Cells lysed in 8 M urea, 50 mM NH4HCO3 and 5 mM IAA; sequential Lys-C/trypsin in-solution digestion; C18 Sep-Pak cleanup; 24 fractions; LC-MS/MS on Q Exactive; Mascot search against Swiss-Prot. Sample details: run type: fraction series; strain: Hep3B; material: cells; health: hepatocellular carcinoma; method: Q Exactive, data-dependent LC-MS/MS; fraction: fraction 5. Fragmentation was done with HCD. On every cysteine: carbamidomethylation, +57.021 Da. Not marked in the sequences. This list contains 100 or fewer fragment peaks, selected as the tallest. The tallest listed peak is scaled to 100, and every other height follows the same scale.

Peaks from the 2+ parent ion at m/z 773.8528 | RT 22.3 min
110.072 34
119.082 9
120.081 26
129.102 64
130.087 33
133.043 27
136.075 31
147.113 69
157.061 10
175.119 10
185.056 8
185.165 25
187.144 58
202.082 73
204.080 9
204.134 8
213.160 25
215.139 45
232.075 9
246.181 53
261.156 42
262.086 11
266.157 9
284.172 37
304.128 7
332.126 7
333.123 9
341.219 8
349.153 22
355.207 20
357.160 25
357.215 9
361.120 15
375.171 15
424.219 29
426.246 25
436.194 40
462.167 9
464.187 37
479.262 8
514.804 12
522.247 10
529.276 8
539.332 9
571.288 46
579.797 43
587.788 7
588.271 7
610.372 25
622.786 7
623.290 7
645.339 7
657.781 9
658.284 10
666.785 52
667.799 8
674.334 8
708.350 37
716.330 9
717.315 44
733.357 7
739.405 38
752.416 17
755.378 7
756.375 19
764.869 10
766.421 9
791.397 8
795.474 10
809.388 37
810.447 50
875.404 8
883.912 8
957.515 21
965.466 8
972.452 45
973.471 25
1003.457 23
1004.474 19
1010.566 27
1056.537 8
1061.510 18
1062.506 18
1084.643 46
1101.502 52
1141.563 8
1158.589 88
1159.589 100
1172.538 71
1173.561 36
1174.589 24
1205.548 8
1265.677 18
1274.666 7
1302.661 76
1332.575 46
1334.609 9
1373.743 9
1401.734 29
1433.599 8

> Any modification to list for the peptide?
No modifications to list.

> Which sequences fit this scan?
ITCAEYTHFYGGK (0.99)

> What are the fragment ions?
* 147.11 = y1+
* 204.13 = y2+
* 261.16 = y3+
* 424.22 = y4+
* 571.29 = y5+
* 708.35 = y6+
* 809.39 = y7+
* 972.45 = y8+
* 1101.50 = y9+
* 1172.54 = y10+
* 1332.58 = y11+
* 666.79 = y11++
* 1433.60 = y12+
* 717.32 = y12++
* 215.14 = b2+
* 375.17 = b3+
* 129.10 = y1-H2O+
* 130.09 = y1-NH3+
* 657.78 = y11-H2O++
* 658.28 = y11-NH3++
* 357.16 = b3-H2O+
* 187.14 = a2+
* 333.12 = internal-TCA
* 361.12 = internal-CAE
* 462.17 = internal-TCAE
* 110.07 = immonium H
* 120.08 = immonium F
* 133.04 = immonium C(cam)
* 136.08 = immonium Y

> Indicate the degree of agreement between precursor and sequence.
The theoretical value, m/z 773.8534, yields a relative error of -0.8 ppm.

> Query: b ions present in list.
b2 and b3.

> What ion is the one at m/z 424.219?
Ion y4+ is the peak at m/z 424.219: the last 4 residues (YGGK), charge 1+.

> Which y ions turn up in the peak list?
y1, y2, y3, y4, y5, y6, y7, y8, y9, y10, y11 and y12.